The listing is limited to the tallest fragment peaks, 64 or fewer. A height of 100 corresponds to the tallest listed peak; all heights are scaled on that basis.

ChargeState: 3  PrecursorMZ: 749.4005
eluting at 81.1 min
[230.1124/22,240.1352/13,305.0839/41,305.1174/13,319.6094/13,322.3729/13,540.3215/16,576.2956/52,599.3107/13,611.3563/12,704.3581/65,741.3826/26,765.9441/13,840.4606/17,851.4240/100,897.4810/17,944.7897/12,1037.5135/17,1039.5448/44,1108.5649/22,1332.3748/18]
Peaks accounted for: 576.2956: y6 | 704.3581: y8 +GA | 851.4240: y9 +F | 1037.5135: y11 +SV | 1108.5649: y12 +A | 230.1124: b3 +TGA | 599.3107: b8 | 741.3826: b10 +AA | 840.4606: b11 +V | 897.4810: b12 +G | 1039.5448: b14 +AA
Possible peptides:
- TGAAGAAVAAVGAAVASVFGAGATEAK (good, 90%)
Modified residues: none
Calculated monoisotopic mass: 2245.1703 Da
Error: +4.2 ppm
Explained intensity: 71%
Backbone bonds with an ion: 11 of 26
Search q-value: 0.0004
Source protein: tRNA-dihydrouridine(16/17) synthase [NAD(P)(+)] (SMACR_00151, A0A8S8ZJ44)
Position in protein: 568-594
Precursor neutral mass: 2245.180 Da
Stretches of unproven order: T1-A3, A4-V8, S17-V18, G20-A21, G22-K27

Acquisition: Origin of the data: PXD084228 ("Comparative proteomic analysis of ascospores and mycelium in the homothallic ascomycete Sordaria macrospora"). Organism of origin: Sordaria macrospora. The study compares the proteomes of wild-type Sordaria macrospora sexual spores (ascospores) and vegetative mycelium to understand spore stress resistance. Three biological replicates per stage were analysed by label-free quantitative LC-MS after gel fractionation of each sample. Digestion was done with trypsin. Instrument: Q Exactive HF (fragmentation by HCD).